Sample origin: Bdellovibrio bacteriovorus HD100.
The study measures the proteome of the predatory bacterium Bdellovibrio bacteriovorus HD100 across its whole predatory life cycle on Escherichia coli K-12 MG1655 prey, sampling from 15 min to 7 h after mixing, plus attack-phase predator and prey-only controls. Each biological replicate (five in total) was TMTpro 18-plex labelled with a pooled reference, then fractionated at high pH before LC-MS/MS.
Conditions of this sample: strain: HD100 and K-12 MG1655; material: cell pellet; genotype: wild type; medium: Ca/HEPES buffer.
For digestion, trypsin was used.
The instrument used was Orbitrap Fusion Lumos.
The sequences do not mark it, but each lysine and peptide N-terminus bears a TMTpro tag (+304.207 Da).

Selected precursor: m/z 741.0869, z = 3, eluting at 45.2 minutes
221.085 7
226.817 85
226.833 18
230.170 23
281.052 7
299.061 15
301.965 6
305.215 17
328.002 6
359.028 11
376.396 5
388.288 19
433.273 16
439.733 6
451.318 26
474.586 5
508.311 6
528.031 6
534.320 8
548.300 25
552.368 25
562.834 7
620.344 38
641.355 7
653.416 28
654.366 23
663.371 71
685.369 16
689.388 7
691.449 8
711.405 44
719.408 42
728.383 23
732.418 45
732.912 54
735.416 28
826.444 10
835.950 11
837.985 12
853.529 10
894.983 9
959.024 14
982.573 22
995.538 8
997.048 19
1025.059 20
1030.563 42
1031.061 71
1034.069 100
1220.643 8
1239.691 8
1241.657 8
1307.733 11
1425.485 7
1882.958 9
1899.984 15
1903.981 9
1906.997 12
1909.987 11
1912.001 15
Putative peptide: QDKSGDESLTTK (confidence 99%)
Molecular formula: C76[13C]21H164N18[15N]6O33 | Share of listed intensity explained: 24% | Cleavages seen: 11 of 11 | Observed mass: 2220.239 Da | Residues whose order the peaks leave open: none
Marked peaks: 451.318 y1 | 552.368 y2 | 653.416 y3 | 853.529 y5 | 982.573 y6 | 1241.657 y9 | 433.273 b1 | 548.300 b2 | 534.320 b4(2+) | 562.834 b5(2+) | 1239.691 b6 | 620.344 b6(2+) | 728.383 b8(2+) | 826.444 b10-H2O(2+) | 735.416 p-NH3(3+) | 305.215 tag ion